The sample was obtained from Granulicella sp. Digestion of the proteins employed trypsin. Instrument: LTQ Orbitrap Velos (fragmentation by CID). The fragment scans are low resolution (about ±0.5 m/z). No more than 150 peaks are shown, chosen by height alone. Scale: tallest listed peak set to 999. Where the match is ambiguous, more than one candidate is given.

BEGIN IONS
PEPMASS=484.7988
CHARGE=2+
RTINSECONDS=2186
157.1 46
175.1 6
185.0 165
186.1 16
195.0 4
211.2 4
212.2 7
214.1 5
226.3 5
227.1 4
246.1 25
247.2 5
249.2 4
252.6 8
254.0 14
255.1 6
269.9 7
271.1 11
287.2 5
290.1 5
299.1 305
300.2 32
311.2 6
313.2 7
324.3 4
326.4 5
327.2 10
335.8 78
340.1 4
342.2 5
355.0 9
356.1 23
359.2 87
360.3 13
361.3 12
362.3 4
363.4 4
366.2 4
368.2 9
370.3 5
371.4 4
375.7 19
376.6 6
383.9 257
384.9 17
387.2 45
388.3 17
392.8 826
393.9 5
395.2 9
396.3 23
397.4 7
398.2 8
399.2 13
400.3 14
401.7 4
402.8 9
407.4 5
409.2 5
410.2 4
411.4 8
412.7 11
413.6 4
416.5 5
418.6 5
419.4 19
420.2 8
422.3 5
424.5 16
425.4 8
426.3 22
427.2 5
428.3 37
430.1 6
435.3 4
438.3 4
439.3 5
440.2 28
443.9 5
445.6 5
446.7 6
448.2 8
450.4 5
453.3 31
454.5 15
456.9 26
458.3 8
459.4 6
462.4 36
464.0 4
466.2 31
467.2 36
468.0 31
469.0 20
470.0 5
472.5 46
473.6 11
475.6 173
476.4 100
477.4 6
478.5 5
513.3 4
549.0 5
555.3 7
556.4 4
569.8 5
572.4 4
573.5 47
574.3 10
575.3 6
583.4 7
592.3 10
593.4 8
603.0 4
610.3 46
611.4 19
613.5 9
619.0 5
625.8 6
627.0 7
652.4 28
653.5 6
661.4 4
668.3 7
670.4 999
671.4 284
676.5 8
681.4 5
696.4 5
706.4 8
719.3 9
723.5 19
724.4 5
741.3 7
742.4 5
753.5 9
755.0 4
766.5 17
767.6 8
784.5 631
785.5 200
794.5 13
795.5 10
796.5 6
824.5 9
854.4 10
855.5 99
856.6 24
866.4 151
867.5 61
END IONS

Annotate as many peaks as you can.
185.0 [b2] | 246.1 [y2] | 299.1 [b3] | 335.8 [y6++] | 359.2 [y3] | 360.3 [y3 13C] | 383.9 [y7-H2O++] | 392.8 [y7++] | 396.3 [b4] | 397.4 [b4 13C] | 428.3 [y8++] | 475.6 [precursor-H2O++] | 573.5 [y5] | 574.3 [y5 13C] | 610.3 [b6] | 611.4 [b6 13C] | 652.4 [y6-H2O] | 653.5 [y6-H2O 13C] | 670.4 [y6] | 671.4 [y6 13C] | 784.5 [y7] | 785.5 [y7 13C] | 855.5 [y8] | 856.6 [y8 13C]

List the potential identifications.
IANPTILAR
Est. probability: 99%

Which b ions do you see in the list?
b2, b3, b4 and b6.

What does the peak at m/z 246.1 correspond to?
Assignment for m/z 246.1: y2, i.e. the last 2 residues (AR), charge 1+.